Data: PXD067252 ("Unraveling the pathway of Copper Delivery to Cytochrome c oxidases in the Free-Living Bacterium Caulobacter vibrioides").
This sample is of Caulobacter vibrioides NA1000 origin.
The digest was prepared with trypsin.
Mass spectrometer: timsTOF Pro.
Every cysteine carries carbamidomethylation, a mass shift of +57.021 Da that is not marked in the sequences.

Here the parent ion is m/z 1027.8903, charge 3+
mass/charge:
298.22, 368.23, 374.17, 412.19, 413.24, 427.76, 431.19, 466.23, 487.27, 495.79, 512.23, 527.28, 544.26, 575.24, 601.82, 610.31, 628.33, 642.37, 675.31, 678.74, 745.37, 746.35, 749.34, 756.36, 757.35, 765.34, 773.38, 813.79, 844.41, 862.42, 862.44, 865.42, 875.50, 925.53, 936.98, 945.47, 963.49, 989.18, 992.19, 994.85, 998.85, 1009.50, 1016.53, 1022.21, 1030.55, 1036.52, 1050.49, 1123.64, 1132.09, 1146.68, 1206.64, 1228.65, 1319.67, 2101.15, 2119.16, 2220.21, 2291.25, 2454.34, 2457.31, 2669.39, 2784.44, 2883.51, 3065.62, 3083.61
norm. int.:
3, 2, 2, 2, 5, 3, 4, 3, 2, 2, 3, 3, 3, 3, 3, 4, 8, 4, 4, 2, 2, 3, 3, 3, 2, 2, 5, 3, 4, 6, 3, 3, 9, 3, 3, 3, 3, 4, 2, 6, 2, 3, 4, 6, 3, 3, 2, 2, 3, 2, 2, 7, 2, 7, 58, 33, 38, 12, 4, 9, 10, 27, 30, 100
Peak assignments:
y6 642.37
y8^2+ 427.76
y20 2119.16
y21 2220.21
y22 2291.25
y23 2454.34
y25 2669.39
y26 2784.44
y27 2883.51
b3 298.22
b4 413.24
b5 527.28
b6 628.33
b8 862.42
b9 963.49
b15^2+ 844.41
y20-18 2101.15
b6-18 610.31
b7-18 773.38
b9-18 945.47
parent-17^3+ 1022.21
Proposed sequence: VVVDNTYATPCLTRPLALGADIVVHSATK
Conf.: 0.90
PTMs: only the fixed ones; Monoisotopic mass: 3080.6329 Da; Precursor mass error: +5.3 ppm; Explained intensity: 50%; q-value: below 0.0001; Organism: Caulobacter vibrioides; Observed mass: 3080.649 Da; Residues the ladder does not order: P10-P15, L16-D21, I22-V23, V24-K29